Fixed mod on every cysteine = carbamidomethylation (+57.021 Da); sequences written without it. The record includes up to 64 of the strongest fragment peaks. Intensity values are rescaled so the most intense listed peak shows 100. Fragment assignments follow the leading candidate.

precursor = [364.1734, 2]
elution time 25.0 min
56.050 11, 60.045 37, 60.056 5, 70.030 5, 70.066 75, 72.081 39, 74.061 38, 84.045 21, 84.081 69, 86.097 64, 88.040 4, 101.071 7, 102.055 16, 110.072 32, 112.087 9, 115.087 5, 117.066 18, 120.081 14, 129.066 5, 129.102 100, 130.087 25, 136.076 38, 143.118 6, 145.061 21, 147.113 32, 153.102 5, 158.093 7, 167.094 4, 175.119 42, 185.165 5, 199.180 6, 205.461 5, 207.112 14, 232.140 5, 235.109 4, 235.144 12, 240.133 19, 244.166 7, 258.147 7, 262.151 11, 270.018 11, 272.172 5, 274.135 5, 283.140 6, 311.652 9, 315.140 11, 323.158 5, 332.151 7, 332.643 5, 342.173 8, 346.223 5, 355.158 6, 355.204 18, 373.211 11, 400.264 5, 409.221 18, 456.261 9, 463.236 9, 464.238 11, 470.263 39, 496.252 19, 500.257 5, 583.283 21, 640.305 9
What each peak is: 175.119 y1+, 262.151 y2+, 409.221 y3+, 496.252 y4+, 583.283 y5+, 640.305 y6+, 145.061 b2+, 158.093 y1-NH3+, 283.140 y5-H2O++, 311.652 y6-H2O++, 60.045 a1+, 117.066 a2+, 112.087 immonium R-NH3, 120.081 immonium F
Sequences that fit:
1) SGSSFSR	very high, 99%
Mods: none; Elemental formula: C29H46N10O12; Theoretical neutral mass: 726.3297 Da; Precursor error: +3.5 ppm; Backbone bonds with an ion: 6 of 6; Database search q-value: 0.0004; Taxon: Homo sapiens

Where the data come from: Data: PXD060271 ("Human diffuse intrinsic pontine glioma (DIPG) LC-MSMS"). The specimen is from Homo sapiens. Proteolytic enzyme: trypsin. The peptide ions were fragmented by HCD; the mass spectrometer was Q Exactive HF.